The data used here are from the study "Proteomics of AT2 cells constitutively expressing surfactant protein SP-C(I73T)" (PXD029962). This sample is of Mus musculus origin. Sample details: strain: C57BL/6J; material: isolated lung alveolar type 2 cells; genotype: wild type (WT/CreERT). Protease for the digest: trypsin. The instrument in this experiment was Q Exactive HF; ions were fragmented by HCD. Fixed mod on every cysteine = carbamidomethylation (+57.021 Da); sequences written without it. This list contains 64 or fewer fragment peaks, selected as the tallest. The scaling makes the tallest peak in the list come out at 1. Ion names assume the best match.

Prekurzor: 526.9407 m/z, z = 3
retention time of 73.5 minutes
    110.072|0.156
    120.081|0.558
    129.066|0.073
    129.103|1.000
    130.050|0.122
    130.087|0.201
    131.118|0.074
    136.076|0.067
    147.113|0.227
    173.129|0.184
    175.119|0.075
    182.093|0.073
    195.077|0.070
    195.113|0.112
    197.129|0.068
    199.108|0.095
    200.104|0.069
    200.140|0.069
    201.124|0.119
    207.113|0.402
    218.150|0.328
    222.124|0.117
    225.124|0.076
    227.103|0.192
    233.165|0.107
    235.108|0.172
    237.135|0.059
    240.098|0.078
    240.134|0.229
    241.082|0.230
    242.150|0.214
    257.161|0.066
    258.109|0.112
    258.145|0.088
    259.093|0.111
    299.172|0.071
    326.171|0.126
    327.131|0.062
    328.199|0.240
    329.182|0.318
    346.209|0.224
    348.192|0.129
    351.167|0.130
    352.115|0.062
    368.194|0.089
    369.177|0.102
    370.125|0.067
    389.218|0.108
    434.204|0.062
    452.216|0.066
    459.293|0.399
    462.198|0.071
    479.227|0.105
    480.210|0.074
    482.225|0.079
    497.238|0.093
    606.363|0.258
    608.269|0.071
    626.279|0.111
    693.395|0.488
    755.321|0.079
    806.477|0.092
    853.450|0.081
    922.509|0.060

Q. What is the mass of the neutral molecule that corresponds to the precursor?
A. 1577.800 Da, the result of (m/z minus 1.00728) times 3.

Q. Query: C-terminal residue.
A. K, lysine.

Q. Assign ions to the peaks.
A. 147.113 [y1 +K], 218.150 [y2 +A], 346.209 [y3 +Q], 459.293 [y4 +L], 606.363 [y5 +F], 693.395 [y6 +S], 806.477 [y7 +L], 258.145 [b2 +EK], 129.103 [y1-H2O], 130.087 [y1-NH3], 200.140 [y2-H2O], 201.124 [y2-NH3], 328.199 [y3-H2O], 329.182 [y3-NH3], 240.134 [b2-H2O], 368.194 [b3-H2O], 369.177 [b3-NH3], 497.238 [b4-H2O], 626.279 [b5-H2O], 755.321 [b6-H2O], 200.104 [internal-QA], 207.113 [internal-SF-CO], 235.108 [internal-SF], 240.098 [internal-QE-H2O], 241.082 [internal-EE-H2O], 242.150 [internal-LQ], 257.161 [internal-KQ], 258.109 [internal-QE], 259.093 [internal-EE], 348.192 [internal-LSF], 389.218 [internal-FLQ], 120.081 [F immonium]

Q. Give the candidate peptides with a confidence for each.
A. {"EKQEEELSFLQAK": 0.99}

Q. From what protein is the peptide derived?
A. Periplakin (Ppl, Q9R269), residues 1083 to 1095.

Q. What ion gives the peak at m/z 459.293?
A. m/z 459.293 is assigned as y4, that is, the last 4 residues (LQAK), charge 1+.

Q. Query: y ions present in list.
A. y1, y2, y3, y4, y5, y6 and y7.

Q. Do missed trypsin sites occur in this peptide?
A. 1 in total, after K2.